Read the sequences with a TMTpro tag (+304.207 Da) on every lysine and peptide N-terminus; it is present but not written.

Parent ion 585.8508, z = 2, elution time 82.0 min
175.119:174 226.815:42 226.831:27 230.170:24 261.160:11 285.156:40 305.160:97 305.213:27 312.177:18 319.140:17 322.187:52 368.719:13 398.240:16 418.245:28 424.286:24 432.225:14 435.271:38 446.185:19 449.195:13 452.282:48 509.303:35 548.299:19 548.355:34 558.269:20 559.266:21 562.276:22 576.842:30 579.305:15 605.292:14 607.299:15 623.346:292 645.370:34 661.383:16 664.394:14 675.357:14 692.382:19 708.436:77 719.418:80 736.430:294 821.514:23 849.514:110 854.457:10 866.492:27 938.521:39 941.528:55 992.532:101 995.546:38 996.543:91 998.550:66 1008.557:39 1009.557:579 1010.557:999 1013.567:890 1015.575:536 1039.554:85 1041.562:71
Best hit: FGNLIFR
Conf.: almost certain, 99%
Mods: only the fixed ones | Molecular formula: C50[13C]7H88N12[15N]2O12 | Error: -1.0 ppm | Protein match: 3-oxoacid CoA-transferase subunit A (Bd2096, Q6MLB8) | Location: 163-169 | Precursor neutral mass: 1169.687 Da | Order not shown by the fragments: none
Labelled peaks:
y1 175.119
y2 322.187
y3 435.271
y4 548.355
y6 719.418
b1 452.282
b2 509.303
b3 623.346
b4 736.430
b5 849.514
y2-NH3 305.160
y3-NH3 418.245
y5-NH3 645.370
a1 424.286
a4 708.436
a5 821.514
precursor-H2O^2+ 576.842
int(GNL) 285.156
int(GNLI) 398.240
tag ion 305.213

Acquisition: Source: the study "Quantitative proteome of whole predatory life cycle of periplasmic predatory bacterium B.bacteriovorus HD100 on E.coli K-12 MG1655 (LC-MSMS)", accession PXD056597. The sample analysed here came from Bdellovibrio bacteriovorus HD100. Sample details: strain: HD100 and K-12 MG1655; material: cell pellet; genotype: wild type; medium: Ca/HEPES buffer. The digesting enzyme was trypsin. Measurements were performed with Orbitrap Fusion Lumos as the instrument.